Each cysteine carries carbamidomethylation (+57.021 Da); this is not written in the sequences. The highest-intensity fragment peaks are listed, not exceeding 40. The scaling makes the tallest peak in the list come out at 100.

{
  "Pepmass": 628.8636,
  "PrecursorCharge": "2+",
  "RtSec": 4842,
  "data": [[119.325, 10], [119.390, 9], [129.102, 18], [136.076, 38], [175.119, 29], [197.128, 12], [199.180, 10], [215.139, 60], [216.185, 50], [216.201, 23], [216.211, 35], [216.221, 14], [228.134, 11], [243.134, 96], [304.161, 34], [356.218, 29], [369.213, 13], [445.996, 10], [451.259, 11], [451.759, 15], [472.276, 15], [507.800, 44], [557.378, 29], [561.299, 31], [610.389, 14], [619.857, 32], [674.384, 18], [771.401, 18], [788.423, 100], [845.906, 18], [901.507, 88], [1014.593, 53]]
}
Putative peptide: ELILNIKEER
Estimated confidence: 0.99
Modified residues: none; Calculated mass: 1255.7136 Da; Share of listed intensity explained: 66%; Backbone bonds with an ion: 7 of 9; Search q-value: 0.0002; Source protein: Small ribosomal subunit protein uS3 (rpsC, B9L6M7); Residues: 99-108; Observed mass: 1255.713 Da
Ion assignments: 175.119 (y1), 304.161 (y2), 561.299 (y4), 674.384 (y5), 788.423 (y6), 901.507 (y7), 451.259 (y7(2+)), 1014.593 (y8), 507.800 (y8(2+)), 243.134 (b2), 356.218 (b3), 771.401 (y6-NH3), 215.139 (a2), 619.857 (prec-H2O(2+)), 228.134 (internal LN)

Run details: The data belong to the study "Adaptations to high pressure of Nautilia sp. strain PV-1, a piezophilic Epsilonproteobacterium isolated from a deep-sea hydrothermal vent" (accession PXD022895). The sample originates from Nautilia sp. PV-1. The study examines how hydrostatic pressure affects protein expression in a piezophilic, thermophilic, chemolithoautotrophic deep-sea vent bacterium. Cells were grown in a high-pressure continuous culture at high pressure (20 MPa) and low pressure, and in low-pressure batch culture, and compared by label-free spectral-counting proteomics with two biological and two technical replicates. The sample: strain: PV-1; material: cells; genome: NZ_CP026530. Digested with trypsin. Instrument of acquisition: Q Exactive HF.